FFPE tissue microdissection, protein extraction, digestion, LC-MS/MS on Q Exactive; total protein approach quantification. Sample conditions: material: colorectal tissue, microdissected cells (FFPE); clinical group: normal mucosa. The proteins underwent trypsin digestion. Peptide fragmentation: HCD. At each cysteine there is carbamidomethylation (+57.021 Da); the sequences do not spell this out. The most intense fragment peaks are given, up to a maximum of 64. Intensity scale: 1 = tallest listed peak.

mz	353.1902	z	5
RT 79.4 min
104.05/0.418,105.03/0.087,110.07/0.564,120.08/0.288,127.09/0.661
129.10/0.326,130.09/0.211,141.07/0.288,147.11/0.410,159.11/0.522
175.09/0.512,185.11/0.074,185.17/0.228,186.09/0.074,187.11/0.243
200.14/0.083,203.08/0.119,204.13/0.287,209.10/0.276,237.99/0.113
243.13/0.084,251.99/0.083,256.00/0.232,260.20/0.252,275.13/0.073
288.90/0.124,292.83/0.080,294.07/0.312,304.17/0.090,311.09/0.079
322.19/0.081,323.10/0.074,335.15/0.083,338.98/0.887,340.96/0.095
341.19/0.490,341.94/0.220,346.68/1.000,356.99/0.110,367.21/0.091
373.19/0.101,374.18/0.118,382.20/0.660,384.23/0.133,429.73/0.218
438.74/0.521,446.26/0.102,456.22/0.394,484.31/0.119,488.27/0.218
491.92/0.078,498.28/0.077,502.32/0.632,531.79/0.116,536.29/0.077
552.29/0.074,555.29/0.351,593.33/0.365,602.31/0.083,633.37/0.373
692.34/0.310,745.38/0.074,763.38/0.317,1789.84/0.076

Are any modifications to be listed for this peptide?
No, none to report.

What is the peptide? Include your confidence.
ANIRNMSVIAHVDHGK
Chance of being right: 99%

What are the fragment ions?
147.11 is y1 | 204.13 is y2 | 341.19 is y3 | 456.22 is y4 | 555.29 is y5 | 692.34 is y6 | 346.68 is y6++ | 763.38 is y7 | 382.20 is y7++ | 438.74 is y8++ | 292.83 is y8+++ | 488.27 is y9++ | 531.79 is y10++ | 338.98 is y15^5 | 186.09 is b2 | 129.10 is y1-H2O | 130.09 is y1-NH3 | 187.11 is y2-NH3 | 745.38 is y7-H2O | 373.19 is y7-H2O++ | 429.73 is y8-H2O++ | 552.29 is b5-NH3 | 209.10 is internal AH | 322.19 is internal IAH | 384.23 is internal NIR | 498.28 is internal NIRN | 104.05 is imm M | 110.07 is imm H